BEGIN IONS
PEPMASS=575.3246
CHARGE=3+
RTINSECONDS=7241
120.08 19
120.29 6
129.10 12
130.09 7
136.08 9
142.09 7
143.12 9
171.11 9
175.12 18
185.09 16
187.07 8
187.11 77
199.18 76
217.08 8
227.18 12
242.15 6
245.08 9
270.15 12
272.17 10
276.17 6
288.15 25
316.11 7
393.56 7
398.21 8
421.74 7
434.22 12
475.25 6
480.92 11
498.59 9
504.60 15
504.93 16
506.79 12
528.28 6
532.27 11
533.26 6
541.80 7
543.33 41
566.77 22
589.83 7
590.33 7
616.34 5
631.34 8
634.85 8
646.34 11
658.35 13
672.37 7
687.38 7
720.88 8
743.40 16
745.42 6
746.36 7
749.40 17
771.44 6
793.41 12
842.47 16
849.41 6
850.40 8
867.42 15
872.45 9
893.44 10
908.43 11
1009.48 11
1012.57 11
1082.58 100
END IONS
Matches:
  LIGATK(cm)PLEAEPGTIR, probability 75%
Measured neutral mass: 1722.952 Da
Ions assigned: 175.12 y(1); 199.18 a(2); 227.18 b(2); 242.15 int IGA; 272.17 y(5) 2+; 541.80 y(10) 2+; 543.33 y(5); 631.34 b(12)-NH3 2+; 634.85 y(11) 2+; 672.37 y(6); 743.40 y(7); 749.40 y(14) 2+; 872.45 y(8); 1082.58 y(10)

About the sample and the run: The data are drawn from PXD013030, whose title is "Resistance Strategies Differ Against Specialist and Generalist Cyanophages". The sample: organism: Synechococcus; treatment: cyanophage infection. Cleaved with trypsin. Note that the data were acquired on Q Exactive with HCD fragmentation.